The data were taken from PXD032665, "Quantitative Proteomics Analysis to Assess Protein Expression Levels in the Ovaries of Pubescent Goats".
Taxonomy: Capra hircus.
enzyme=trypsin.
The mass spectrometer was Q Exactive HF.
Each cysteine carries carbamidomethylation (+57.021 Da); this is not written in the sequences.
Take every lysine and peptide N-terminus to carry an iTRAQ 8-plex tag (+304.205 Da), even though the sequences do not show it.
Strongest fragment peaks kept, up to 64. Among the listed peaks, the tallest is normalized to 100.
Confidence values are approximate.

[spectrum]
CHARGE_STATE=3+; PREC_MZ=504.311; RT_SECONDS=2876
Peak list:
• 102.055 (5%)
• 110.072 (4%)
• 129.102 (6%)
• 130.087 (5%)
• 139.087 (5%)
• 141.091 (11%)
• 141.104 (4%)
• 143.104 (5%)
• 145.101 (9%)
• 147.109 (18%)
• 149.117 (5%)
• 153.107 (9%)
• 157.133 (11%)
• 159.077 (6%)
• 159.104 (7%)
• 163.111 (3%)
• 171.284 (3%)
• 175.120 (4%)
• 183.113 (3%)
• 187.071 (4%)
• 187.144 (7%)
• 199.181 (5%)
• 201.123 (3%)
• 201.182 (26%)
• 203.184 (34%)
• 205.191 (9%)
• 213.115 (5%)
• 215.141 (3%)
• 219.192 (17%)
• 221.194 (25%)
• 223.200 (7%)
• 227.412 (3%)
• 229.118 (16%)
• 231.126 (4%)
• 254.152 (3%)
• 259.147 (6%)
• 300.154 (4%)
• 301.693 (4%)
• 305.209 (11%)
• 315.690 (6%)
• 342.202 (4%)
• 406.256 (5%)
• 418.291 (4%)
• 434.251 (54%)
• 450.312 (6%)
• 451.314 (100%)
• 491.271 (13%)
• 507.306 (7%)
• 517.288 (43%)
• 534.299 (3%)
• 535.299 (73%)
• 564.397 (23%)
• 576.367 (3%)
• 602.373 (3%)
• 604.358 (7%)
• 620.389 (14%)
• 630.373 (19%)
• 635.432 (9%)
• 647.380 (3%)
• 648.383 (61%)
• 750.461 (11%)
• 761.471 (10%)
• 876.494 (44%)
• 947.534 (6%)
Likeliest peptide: ETLLDAIK
Match confidence: 99%
Lower-ranked matches: -
PTMs: only the fixed ones; Theoretical neutral mass: 1509.9228 Da; Share of listed intensity explained: 63%; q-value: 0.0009; Observed mass: 1509.911 Da; Residues whose order the peaks leave open: none
Peaks accounted for: imm(E) (102.055), int. DA-CO (159.077), int. DA (187.071), int. LD-CO (201.123), int. LD (229.118), int. LDA (300.154), intact tag (305.209), int. LLD (342.202), a1 (406.256), b1 (434.251), y1 (451.314), a2 (507.306), b2-H2O (517.288), b2 (535.299), y2 (564.397), a3 (620.389), b3-H2O (630.373), y3 (635.432), b3 (648.383), y4 (750.461), b4 (761.471), b5 (876.494), b6 (947.534)